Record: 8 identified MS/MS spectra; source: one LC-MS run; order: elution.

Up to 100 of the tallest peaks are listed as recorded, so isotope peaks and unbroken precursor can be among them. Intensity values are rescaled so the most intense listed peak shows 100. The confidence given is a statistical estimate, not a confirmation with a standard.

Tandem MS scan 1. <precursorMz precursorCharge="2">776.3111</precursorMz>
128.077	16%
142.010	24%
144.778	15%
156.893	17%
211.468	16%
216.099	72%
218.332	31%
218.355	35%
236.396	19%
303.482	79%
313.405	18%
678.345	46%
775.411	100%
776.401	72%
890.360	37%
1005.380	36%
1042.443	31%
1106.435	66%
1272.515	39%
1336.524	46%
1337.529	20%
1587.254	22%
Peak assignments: 890.360 y8, 1005.380 y9 +D, 1106.435 y10 +T, 1336.524 y12 +TE, 216.099 b2 +SQ, 1042.443 y10-CH4SO, 1337.529 y12 M+1
Candidates:
  SQTETDGDSSM[+15.9949]SYK | highly likely, 90%
Modified residues: oxidation on M11
Mass error: +2.2 ppm

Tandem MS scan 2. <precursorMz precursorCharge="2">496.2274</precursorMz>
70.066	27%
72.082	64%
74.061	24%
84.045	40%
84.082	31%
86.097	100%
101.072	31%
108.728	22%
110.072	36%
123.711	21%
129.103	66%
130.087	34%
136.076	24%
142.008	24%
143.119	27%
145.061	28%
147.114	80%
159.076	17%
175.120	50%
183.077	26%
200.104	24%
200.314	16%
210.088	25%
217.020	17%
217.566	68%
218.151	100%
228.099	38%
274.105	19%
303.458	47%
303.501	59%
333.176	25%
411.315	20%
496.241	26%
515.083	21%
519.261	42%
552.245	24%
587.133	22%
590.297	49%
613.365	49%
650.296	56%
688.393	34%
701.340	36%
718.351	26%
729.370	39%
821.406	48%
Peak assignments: 147.114 y1 +K, 218.151 y2 +A, 333.176 y3 +D, 519.261 y4 +W, 590.297 y5 +A, 718.351 y6 +Q, 274.105 b3 +DGT, 129.103 y1-H2O, 130.087 y1-NH3, 145.061 a2, 74.061 imm(T), 84.045 imm(Q-NH3), 84.082 imm(K-NH3), 101.072 imm(Q)
Candidates:
  DGTQAWDAK | almost certain, 99%
Modified residues: none
Mass error: -0.4 ppm

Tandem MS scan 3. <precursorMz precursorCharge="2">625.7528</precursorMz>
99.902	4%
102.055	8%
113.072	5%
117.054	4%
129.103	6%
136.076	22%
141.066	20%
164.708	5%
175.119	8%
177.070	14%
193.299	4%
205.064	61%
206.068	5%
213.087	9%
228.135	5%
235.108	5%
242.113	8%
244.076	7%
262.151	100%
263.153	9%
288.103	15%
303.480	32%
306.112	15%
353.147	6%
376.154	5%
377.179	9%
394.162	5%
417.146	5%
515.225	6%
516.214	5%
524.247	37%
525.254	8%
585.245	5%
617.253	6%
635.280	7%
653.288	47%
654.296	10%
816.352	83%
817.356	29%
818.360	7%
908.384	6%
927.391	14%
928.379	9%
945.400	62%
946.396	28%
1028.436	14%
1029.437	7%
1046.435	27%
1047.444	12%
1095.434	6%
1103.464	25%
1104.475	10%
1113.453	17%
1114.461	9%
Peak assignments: 175.119 y1 +R, 262.151 y2 +S, 377.179 y3 +D, 524.247 y4 +F, 653.288 y5 +E, 816.352 y6 +Y, 945.400 y7 +E, 1046.435 y8 +T, 1103.464 y9 +G, 205.064 b2 +M[+15.9949]G, 306.112 b3 +T, 635.280 y5-H2O, 927.391 y7-H2O, 1028.436 y8-H2O, 141.066 b2-CH4SO, 242.113 b3-CH4SO, 288.103 b3-H2O, 417.146 b4-H2O, 177.070 a2, 394.162 internal-TEY, 102.055 imm(E), 136.076 imm(Y), 206.068 b2 M+1, 263.153 y2 M+1, 525.254 y4 M+1, 654.296 y5 M+1, 817.356 y6 M+1, 818.360 y6 M+2, 946.396 y7 M+1, 1029.437 y8-H2O M+1, 1047.444 y8 M+1, 1104.475 y9 M+1
Candidates:
  M[+15.9949]GTEYEFDSR | almost certain, 99%
Modified residues: oxidation on M1
Mass error: -0.9 ppm

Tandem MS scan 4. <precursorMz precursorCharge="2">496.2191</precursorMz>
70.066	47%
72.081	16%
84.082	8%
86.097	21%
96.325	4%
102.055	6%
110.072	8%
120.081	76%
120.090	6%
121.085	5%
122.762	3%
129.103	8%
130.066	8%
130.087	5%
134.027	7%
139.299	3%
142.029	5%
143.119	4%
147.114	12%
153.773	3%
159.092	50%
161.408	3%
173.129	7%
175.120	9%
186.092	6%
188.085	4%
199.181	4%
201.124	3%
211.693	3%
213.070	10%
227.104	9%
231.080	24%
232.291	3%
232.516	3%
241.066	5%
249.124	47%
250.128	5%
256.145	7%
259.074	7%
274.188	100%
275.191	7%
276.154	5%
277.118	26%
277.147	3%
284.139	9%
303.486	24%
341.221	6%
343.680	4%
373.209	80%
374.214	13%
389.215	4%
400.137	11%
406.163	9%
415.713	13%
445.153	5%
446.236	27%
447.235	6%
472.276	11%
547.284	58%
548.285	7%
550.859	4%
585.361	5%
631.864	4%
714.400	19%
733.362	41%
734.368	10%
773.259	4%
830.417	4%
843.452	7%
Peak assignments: 175.120 y1 +R, 274.188 y2 +V, 389.215 y3 +D, 446.236 y4 +G, 547.284 y5 +T, 733.362 y6 +W, 830.417 y7 +P, 415.713 y7^2+, 259.074 b2 +C[+58.0055]P, 445.153 b3 +W, 241.066 b2-H2O, 134.027 a1, 231.080 a2, 256.145 internal-PW-CO, 284.139 internal-PW, 70.066 imm(P), 72.081 imm(V), 159.092 imm(W), 275.191 y2 M+1, 548.285 y5 M+1, 734.368 y6 M+1
Candidates:
  C[+58.0055]PWTGDVR | highly likely, 90%
Likely co-fragmented peptide: FEELVPEK (2+, m/z 495.76): 147.114 y1, 276.154 y2, 277.118 b2, 373.209 y3, 406.163 b3, 472.276 y4, 585.361 y5, 714.400 y6, 843.452 y7

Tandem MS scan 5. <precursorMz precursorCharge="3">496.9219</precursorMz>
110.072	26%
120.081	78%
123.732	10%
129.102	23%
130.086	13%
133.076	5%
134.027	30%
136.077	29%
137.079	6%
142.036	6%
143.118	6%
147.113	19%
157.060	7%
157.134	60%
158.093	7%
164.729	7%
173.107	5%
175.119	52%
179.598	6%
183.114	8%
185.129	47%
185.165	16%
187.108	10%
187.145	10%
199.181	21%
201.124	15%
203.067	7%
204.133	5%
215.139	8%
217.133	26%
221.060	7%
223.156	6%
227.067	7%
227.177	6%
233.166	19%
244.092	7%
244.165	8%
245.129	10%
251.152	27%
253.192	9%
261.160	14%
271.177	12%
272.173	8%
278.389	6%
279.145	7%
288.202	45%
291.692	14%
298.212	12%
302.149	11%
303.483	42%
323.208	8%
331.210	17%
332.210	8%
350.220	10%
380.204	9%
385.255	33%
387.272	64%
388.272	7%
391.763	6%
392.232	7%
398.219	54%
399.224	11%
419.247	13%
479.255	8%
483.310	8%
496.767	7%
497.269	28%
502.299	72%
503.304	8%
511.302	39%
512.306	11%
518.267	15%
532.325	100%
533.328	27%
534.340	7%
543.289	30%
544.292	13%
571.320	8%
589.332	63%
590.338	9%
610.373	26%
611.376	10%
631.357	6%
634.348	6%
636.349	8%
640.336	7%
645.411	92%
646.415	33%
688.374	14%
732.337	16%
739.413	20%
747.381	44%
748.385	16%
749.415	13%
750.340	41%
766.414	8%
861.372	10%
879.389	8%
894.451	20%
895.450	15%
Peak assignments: 175.119 y1 +R, 288.202 y2 +L, 387.272 y3 +V, 502.299 y4 +D, 589.332 y5 +S, 750.340 y6 +C[+58.0055], 879.389 y7 +E, 261.160 b2 +FI, 398.219 b3 +H, 511.302 b4 +L, 610.373 b5 +V, 739.413 b6 +E, 158.093 y1-NH3, 271.177 y2-NH3, 571.320 y5-H2O, 732.337 y6-H2O, 861.372 y7-H2O, 380.204 b3-H2O, 233.166 a2, 483.310 a4, 350.220 internal-HLV, 110.072 imm(H), 120.081 imm(F), 388.272 y3 M+1, 399.224 b3 M+1, 503.304 y4 M+1, 512.306 b4 M+1, 590.338 y5 M+1, 611.376 b5 M+1
Candidates:
  FIHLVEC[+58.0055]SDVLR | highly likely, 90%

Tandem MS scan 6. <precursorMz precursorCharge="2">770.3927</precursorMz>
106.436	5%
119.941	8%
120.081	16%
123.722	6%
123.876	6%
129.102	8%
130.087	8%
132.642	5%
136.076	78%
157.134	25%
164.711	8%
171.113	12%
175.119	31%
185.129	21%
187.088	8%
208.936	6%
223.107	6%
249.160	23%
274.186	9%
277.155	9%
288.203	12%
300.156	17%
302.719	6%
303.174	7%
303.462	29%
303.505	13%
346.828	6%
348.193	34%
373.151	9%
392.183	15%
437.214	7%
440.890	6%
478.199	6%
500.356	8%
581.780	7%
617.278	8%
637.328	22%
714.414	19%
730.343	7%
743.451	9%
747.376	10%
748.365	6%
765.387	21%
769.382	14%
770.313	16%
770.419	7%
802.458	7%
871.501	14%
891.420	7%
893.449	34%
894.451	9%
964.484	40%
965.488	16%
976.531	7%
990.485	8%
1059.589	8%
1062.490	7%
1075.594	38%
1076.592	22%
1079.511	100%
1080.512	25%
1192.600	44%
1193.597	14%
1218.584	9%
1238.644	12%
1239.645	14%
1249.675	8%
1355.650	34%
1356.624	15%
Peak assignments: 175.119 y1 +R, 437.214 y3 +FD, 637.328 y5 +SL, 765.387 y6 +Q, 893.449 y7 +Q, 964.484 y8 +A, 1079.511 y9 +D, 1192.600 y10 +L, 1355.650 y11 +Y, 185.129 b2 +AI, 348.193 b3 +Y, 990.485 b9, 747.376 y6-H2O, 748.365 y6-NH3, 1062.490 y9-NH3, 157.134 a2, 249.160 internal-IY-CO, 277.155 internal-IY, 300.156 internal-LDA, 392.183 internal-YLD, 120.081 imm(F), 136.076 imm(Y), 894.451 y7 M+1, 965.488 y8 M+1, 1080.512 y9 M+1, 1193.597 y10 M+1
Candidates:
  AIYLDAQQSLFDR | almost certain, 99%
Modified residues: none
Mass error: -1.3 ppm

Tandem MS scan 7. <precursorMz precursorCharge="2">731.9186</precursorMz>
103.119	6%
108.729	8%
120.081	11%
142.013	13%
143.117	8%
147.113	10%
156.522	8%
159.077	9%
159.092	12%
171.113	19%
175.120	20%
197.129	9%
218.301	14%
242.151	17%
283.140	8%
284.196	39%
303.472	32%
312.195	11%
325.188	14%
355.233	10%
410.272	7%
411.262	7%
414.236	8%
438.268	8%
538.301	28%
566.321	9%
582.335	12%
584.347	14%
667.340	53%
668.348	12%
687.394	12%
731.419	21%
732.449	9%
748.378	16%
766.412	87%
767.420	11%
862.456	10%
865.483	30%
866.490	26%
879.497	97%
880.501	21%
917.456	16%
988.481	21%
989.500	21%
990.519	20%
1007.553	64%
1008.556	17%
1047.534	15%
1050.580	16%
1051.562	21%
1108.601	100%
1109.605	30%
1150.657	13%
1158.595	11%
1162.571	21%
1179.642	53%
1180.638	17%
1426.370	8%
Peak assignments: 175.120 y1 +R, 538.301 y4 +SIY, 667.340 y5 +E, 766.412 y6 +V, 879.497 y7 +L, 1007.553 y8 +Q, 1108.601 y9 +T, 1179.642 y10 +A, 171.113 b2 +LG, 284.196 b3 +L, 355.233 b4 +A, 584.347 b6 +TQ, 990.519 y8-NH3, 438.268 b5-H2O, 143.117 a2, 242.151 internal-QL, 414.236 internal-LATQ, 668.348 y5 M+1, 767.420 y6 M+1, 880.501 y7 M+1, 1008.556 y8 M+1, 1109.605 y9 M+1, 1180.638 y10 M+1
Candidates:
  LGLATQLVESIYR | almost certain, 99%
Modified residues: none
Mass error: +2.4 ppm
Likely co-fragmented peptide: DAVQNASEAM[+15.9949]GLADDWLNVR (3+, m/z 731.01): 687.394 y5, 917.456 y7, 988.481 y8, 1158.595 y10

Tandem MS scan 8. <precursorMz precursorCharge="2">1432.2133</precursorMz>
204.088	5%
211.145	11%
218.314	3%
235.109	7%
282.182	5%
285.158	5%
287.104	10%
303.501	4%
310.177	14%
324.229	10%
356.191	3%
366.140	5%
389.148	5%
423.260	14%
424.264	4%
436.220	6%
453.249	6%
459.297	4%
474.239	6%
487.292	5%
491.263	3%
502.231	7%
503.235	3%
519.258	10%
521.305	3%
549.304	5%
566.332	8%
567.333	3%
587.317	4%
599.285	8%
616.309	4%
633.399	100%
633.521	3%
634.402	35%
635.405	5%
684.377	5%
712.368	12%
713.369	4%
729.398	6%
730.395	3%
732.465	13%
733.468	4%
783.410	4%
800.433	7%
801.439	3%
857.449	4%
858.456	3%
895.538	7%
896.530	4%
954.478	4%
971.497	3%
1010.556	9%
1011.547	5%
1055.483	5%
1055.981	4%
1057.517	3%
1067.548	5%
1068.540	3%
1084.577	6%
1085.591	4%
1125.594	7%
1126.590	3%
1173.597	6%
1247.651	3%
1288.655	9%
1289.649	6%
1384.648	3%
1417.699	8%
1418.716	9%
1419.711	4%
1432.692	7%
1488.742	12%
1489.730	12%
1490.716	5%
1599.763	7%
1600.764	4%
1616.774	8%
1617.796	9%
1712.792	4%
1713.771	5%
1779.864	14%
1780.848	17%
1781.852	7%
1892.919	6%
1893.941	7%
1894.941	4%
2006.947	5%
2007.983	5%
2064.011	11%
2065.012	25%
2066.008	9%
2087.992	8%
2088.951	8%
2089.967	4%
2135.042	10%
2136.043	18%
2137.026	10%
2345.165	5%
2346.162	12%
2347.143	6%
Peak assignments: 310.177 y2 +YK, 423.260 y3 +L, 633.399 y5 +PI, 732.465 y6 +V, 895.538 y7 +Y, 1010.556 y8 +D, 1125.594 y9 +D, 1288.655 y10 +Y, 1417.699 y11 +E, 1488.742 y12 +A, 1616.774 y13 +Q, 1779.864 y14 +Y, 1892.919 y15 +L, 2006.947 y16 +N, 2064.011 y17 +G, 2135.042 y18 +A, 2345.165 y20 +PI, 235.109 b2 +YA, 519.258 b5 +LGN, 616.309 b6 +P, 729.398 b7 +I, 800.433 b8 +A, 857.449 b9 +G, 971.497 b10 +N, 1084.577 b11 +L, 1247.651 b12 +Y, 1599.763 y13-NH3, 502.231 b5-NH3, 599.285 b6-NH3, 712.368 b7-NH3, 783.410 b8-NH3, 954.478 b10-NH3, 1067.548 b11-NH3, 491.263 a5, 211.145 internal-PI, 282.182 internal-PIA, 285.158 internal-LGN, 324.229 internal-PIL, 453.249 internal-PIAGN, 487.292 internal-PILY, 566.332 internal-PIAGNL, 424.264 y3 M+1, 503.235 b5-NH3 M+1, 567.333 internal-PIAGNL M+1, 634.402 y5 M+1, 635.405 y5 M+2, 713.369 b7-NH3 M+1, 730.395 b7 M+1, 733.468 y6 M+1, 801.439 b8 M+1, 858.456 b9 M+1, 1126.590 y9 M+1, 1289.649 y10 M+1, 1600.764 y13-NH3 M+1, 2065.012 y17 M+1, 2066.008 y17 M+2, 2136.043 y18 M+1, 2346.162 y20 M+1
Candidates:
  YALGNPIAGNLYQAEYDDYVPILYK | almost certain, 99%
Modified residues: none
Mass error: +0.2 ppm

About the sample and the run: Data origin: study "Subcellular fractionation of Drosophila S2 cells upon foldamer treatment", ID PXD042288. Species sampled: Drosophila melanogaster. The study examines how synthetic foldamers that mimic double-stranded DNA affect the chromatin-bound proteome, with a focus on interference with the origin recognition complex. Drosophila cells were grown with 10 µM foldamer or without foldamer for 48 h, then separated into subcellular fractions for proteomic comparison. Conditions of this sample: material: cultured cells; medium: Schneider's Drosophila medium; time: 48 h. Protein cleavage by trypsin. Spectra were acquired by HCD fragmentation; the instrument was Q Exactive HF.